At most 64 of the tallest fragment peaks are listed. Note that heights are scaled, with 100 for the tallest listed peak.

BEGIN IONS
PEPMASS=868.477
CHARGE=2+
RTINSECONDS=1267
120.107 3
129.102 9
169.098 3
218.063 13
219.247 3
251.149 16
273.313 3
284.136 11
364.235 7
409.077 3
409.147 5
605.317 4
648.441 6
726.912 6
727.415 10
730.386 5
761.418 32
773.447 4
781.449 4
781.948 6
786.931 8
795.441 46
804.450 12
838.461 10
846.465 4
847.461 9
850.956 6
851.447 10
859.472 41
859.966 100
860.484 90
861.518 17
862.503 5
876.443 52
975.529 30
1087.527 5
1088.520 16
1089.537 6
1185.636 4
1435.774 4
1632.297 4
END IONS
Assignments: 284.14 (y2 +HQ), 605.32 (y5 +AHL), 761.42 (y6 +R), 876.44 (y7 +D), 1088.52 (y9 +PD), 251.15 (b2 +IH), 364.24 (b3 +I), 975.53 (b8), 726.91 (b12^2), 795.44 (b13^2 +H), 1185.64 (b10-NH3), 1435.77 (b12-NH3), 786.93 (b13-NH3^2), 859.47 (precursor-H2O^2), 859.97 (precursor-NH3^2), 727.42 (b12^2 M+1)
Suggested sequence: IHIKRPDDRAHLHQ, 99%
Intensity explained: 61% | Bonds covered: 8 of 13 | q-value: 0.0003

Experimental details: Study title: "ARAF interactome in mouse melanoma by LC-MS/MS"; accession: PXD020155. The sample was taken from Mus musculus. Sample details: strain: NRAS-mutated mouse melanoma cells; material: cultured melanoma cells; medium: HAM F-12 with 10% fetal bovine serum; extract: anti-ARAF immunoprecipitation, on-bead tryptic digest. Proteins were cut into peptides with trypsin. The peptide ions were fragmented by HCD; the mass spectrometer was Q Exactive HF-X.